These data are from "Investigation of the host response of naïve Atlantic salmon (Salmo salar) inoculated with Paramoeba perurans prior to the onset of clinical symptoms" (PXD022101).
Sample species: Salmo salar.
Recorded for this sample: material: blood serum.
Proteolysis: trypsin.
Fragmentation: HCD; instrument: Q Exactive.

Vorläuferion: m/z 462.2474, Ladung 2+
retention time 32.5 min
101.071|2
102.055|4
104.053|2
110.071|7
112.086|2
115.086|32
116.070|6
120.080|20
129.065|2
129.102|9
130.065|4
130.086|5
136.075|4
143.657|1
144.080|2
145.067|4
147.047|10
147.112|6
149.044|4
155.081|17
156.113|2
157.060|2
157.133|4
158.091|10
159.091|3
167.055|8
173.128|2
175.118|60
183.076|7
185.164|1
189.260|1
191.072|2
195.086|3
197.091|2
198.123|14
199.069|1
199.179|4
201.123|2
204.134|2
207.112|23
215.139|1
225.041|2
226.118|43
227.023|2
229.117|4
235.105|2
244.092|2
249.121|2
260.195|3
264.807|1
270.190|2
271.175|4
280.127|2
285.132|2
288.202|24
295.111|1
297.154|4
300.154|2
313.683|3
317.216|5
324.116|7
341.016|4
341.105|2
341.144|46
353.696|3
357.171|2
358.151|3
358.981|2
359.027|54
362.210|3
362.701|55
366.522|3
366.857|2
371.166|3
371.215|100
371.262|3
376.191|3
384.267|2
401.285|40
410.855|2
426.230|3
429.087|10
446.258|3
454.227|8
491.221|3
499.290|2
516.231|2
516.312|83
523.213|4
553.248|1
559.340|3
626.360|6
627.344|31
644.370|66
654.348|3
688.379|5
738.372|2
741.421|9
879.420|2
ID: [Gln->pyro-Glu]-QAPQDLIR
Assignment confidence: 0.90
Modifications: cyclisation to pyroglutamate on the N-terminus
Molecular formula: C40H66N12O13
Theoretical neutral mass: 922.4872 Da
Matched intensity: 66%
Protein: Apolipoprotein B-100 (apoba, A0A1S3SQ44)
Position in protein: 725-732
Measured neutral mass: 922.480 Da
Assigned peaks:
101.071,immonium Q
112.086,immonium R-NH3
155.081,a2
158.091,y1-NH3
175.118,y1
183.076,b2
198.123,PQ-CO internal
201.123,DL-CO internal
226.118,PQ internal
229.117,DL internal
244.092,QD internal
270.190,y2-H2O
271.175,y2-NH3
280.127,b3
288.202,y2
297.154,APQ internal
313.683,y5-H2O 2+
341.144,PQD internal
362.210,y6-H2O 2+
362.701,y6-NH3 2+
371.215,y6 2+
401.285,y3
454.227,PQDL internal
499.290,y4-NH3
516.312,y4
523.213,b5
626.360,y5-H2O
627.344,y5-NH3
644.370,y5
741.421,y6